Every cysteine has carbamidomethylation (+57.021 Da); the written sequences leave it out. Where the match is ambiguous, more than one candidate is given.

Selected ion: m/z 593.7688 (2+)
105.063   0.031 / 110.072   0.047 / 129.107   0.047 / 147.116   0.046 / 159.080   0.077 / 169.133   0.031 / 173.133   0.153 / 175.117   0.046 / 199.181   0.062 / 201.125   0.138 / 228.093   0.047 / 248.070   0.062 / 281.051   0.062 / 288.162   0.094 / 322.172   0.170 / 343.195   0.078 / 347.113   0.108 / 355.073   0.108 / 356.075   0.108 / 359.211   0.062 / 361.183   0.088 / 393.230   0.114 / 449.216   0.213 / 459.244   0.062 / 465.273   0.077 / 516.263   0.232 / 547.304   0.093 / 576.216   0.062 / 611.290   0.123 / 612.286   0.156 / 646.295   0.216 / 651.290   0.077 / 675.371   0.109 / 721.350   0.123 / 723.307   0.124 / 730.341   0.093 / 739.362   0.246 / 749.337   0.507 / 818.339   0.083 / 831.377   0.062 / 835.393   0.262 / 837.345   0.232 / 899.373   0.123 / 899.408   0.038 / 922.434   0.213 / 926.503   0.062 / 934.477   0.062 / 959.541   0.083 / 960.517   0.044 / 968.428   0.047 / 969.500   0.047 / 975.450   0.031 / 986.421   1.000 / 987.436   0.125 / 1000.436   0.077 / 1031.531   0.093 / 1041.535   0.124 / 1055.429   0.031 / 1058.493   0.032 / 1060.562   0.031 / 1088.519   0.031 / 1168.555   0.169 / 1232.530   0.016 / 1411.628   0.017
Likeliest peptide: SLSCQM[+15.9949]AAFR
Posterior probability: 99%
Formula: C48H79N15O16S2; Monoisotopic mass: 1185.5271 Da; Bond coverage: 6 of 9; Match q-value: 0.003
Ions assigned: 175.117: y1 | 393.230: y3 | 611.290: y5 | 739.362: y6 | 899.373: y7 | 986.421: y8 | 201.125: b2 | 835.393: y7-CH4SO

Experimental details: enzyme=trypsin.